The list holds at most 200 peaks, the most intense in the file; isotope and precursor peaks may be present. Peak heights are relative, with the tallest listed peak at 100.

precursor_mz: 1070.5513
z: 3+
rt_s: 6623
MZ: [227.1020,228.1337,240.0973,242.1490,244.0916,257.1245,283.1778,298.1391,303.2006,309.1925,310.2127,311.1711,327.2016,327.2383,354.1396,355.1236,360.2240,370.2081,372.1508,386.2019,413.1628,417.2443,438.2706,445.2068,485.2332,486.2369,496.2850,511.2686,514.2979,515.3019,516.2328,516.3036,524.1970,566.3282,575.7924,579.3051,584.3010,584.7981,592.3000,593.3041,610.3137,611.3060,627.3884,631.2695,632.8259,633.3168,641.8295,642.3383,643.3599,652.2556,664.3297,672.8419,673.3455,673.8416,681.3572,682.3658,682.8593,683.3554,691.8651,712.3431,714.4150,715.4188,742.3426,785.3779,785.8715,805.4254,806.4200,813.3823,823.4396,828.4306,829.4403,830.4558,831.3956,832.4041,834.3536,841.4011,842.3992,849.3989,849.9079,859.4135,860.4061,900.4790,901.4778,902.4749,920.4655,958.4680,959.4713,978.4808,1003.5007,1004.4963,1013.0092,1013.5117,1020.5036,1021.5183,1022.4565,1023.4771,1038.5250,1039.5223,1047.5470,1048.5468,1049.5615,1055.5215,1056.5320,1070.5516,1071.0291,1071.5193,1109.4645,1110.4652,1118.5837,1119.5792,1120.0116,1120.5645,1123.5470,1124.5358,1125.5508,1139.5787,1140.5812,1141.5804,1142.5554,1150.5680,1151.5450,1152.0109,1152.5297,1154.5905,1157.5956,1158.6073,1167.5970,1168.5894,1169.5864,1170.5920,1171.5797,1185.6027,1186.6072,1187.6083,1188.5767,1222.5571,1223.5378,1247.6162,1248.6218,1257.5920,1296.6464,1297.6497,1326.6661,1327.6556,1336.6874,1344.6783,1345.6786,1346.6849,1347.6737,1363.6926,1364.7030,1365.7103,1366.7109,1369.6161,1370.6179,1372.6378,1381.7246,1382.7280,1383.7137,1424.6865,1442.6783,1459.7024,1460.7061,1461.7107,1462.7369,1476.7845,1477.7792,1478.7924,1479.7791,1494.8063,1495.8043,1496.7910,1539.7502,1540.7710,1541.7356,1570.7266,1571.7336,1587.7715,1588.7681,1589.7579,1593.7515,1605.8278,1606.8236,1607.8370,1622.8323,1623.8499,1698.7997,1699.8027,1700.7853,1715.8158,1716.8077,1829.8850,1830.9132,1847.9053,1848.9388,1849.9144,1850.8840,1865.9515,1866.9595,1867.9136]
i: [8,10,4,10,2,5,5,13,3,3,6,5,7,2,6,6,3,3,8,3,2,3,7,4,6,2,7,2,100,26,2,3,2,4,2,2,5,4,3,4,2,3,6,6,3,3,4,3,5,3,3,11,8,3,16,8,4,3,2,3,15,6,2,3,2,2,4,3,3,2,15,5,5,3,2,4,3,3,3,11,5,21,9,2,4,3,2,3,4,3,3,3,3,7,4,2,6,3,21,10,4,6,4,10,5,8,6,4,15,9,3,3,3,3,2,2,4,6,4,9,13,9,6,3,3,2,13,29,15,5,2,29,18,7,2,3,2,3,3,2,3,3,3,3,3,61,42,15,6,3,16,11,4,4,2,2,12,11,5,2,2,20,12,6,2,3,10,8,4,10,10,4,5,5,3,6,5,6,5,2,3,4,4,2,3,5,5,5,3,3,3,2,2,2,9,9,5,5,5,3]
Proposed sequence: QVVPVHYNTFPVIQQDPEAFADSLPGGVGK, probability 0.99
Modified residues: none | Chemical formula: C147H221N37O44 | Mass error: +4.0 ppm | Matched intensity: 68% | Cleavages seen: 21 of 29 | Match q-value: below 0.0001 | Protein: UPF0173 metal-dependent hydrolase BATR1942_12435 (BATR1942_12435, A0ABM5LZS8) | Location: 188-217
Labelled peaks:
m/z 227.1020: int. PE
m/z 228.1337: b2
m/z 242.1490: int. IQ
m/z 244.0916: int. QD
m/z 257.1245: int. QQ
m/z 298.1391: int. PEA
m/z 303.2006: y3
m/z 309.1925: b3-18
m/z 310.2127: int. PVI
m/z 311.1711: int. PGGV
m/z 327.2016: b3
m/z 360.2240: y4
m/z 370.2081: int. IQQ
m/z 372.1508: int. QQD
m/z 413.1628: int. DPEA
m/z 417.2443: y5
m/z 438.2706: int. PVIQ
m/z 445.2068: int. PEAF
m/z 485.2332: int. IQQD
m/z 486.2369: int. IQQD M+1
m/z 514.2979: y6
m/z 515.3019: y6 M+1
m/z 516.3036: y6 M+2
m/z 566.3282: int. PVIQQ
m/z 584.3010: b10-18^2
m/z 584.7981: b10-18^2 M+1
m/z 593.3041: b10^2
m/z 631.2695: int. PEAFAD
m/z 632.8259: b11-18^2
m/z 633.3168: b11-17^2
m/z 641.8295: b11^2
m/z 643.3599: b6-17
m/z 664.3297: y14-17^2
m/z 672.8419: y14^2
m/z 673.3455: y14^2 M+1
m/z 673.8416: y14^2 M+2
m/z 681.3572: int. PVIQQD
m/z 682.3658: int. PVIQQD M+1
m/z 712.3431: int. PVHYNT
m/z 714.4150: y8
m/z 715.4188: y8 M+1
m/z 785.3779: y16-18^2
m/z 805.4254: b7-18
m/z 806.4200: b7-17
m/z 823.4396: b7
m/z 829.4403: y9
m/z 900.4790: y10
m/z 901.4778: y10 M+1
m/z 902.4749: y10 M+2
m/z 920.4655: b8-17
m/z 1013.0092: y20^2
m/z 1013.5117: y20^2 M+1
m/z 1021.5183: b9-17
m/z 1038.5250: b9
m/z 1039.5223: b9 M+1
m/z 1047.5470: y11
m/z 1048.5468: y11 M+1
m/z 1070.5516: p^3
m/z 1118.5837: y12
m/z 1119.5792: y12 M+1
m/z 1167.5970: b10-18
m/z 1185.6027: b10
m/z 1186.6072: b10 M+1
m/z 1187.6083: b10 M+2
m/z 1247.6162: y13
m/z 1248.6218: y13 M+1
m/z 1326.6661: y14-18
m/z 1344.6783: y14
m/z 1345.6786: y14 M+1
m/z 1346.6849: y14 M+2
m/z 1364.7030: b12-17
m/z 1365.7103: b12-17 M+1
m/z 1366.7109: b12-17 M+2
m/z 1381.7246: b12
m/z 1382.7280: b12 M+1
m/z 1442.6783: y15-17
m/z 1459.7024: y15
m/z 1460.7061: y15 M+1
m/z 1461.7107: y15 M+2
m/z 1476.7845: b13-18
m/z 1477.7792: b13-17
m/z 1478.7924: b13-17 M+1
m/z 1494.8063: b13
m/z 1495.8043: b13 M+1
m/z 1570.7266: y16-17
m/z 1571.7336: y16-17 M+1
m/z 1587.7715: y16
m/z 1588.7681: y16 M+1
m/z 1589.7579: y16 M+2
m/z 1605.8278: b14-17
m/z 1606.8236: b14-17 M+1
m/z 1607.8370: b14-17 M+2
m/z 1698.7997: y17-17
m/z 1699.8027: y17-17 M+1
m/z 1715.8158: y17
m/z 1716.8077: y17 M+1
m/z 1848.9388: b16-17
m/z 1865.9515: b16
m/z 1866.9595: b16 M+1

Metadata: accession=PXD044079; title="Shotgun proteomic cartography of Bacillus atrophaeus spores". Sample species: Bacillus atrophaeus ATCC 9372. Experimental condition: strain: ATCC 9372; material: spores; extract: SDS-PAGE single band, trypsin digest. Cleaved with trypsin. MS instrument: Q Exactive HF.